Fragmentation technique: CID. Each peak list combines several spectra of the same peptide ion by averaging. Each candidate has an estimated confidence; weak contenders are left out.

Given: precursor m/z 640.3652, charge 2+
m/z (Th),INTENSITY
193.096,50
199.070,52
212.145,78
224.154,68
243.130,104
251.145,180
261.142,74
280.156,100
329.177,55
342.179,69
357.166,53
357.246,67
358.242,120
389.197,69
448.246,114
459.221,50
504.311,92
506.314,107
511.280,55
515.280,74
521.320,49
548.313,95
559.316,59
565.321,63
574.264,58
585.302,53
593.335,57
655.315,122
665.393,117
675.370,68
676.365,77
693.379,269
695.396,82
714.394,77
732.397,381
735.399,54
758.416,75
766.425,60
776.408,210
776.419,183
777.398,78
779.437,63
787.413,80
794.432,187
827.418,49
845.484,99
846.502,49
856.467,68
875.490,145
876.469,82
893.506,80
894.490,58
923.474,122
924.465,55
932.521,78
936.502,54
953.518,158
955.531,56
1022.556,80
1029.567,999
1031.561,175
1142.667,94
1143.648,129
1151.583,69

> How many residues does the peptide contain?
11 amino acid residues.

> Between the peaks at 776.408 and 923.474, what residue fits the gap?
Gap: 147.066 | Match: phenylalanine (F) | Residue mass: 147.068

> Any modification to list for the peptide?
No.

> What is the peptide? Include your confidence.
HLPSIPMFPLK
Reliability: 99%

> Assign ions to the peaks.
357.246  y3 +PLK
504.311  y4 +F
732.397  y6 +PM
845.484  y7 +I
932.521  y8 +S
1029.567  y9 +P
515.280  y9++
1142.667  y10 +L
251.145  b2 +HL
548.313  b5 +PSI
776.408  b7 +PM
923.474  b8 +F
342.179  IPM internal
777.398  b7 M+1
846.502  y7 M+1
924.465  b8 M+1

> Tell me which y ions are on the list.
y3, y4, y6, y7, y8, y9 and y10.

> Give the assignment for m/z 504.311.
m/z 504.311 is assigned as y4, that is, the last 4 residues (FPLK), charge 1+.

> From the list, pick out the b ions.
b2, b5, b7 and b8.